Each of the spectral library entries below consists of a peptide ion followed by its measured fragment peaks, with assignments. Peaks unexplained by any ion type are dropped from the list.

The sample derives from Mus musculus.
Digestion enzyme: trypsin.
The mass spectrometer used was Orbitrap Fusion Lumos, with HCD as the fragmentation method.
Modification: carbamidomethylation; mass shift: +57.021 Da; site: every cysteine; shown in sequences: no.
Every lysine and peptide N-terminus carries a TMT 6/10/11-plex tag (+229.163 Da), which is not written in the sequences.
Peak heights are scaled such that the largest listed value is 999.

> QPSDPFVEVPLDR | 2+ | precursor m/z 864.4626
120.081 38 Imm-F
175.119 183 y1
183.149 25 internal PL-CO
211.144 18 internal PL
230.170 267 whole tag
245.128 44 internal PF
273.120 19 y2-NH3
300.119 26 internal PSD
326.171 19 internal EVP
330.234 221 a1
344.197 28 internal PFV
358.229 330 b1
473.240 67 internal PFVE
483.256 73 y4-NH3
500.283 114 y4
542.314 20 b3
572.308 40 internal PFVEV
599.352 147 y5
640.315 20 b4-NH3
643.309 23 internal PSDPFV
657.341 319 b4
728.394 37 y6
827.462 24 y7
855.457 21 precursor-H2O++
873.465 24 a6
901.461 73 b6
974.529 18 y8
1000.531 29 b7
1053.573 17 y9-H2O
1071.583 999 y9
1129.572 107 b8
1186.608 23 y10
1228.639 35 b9
1370.694 284 y12
Reliability: 0.99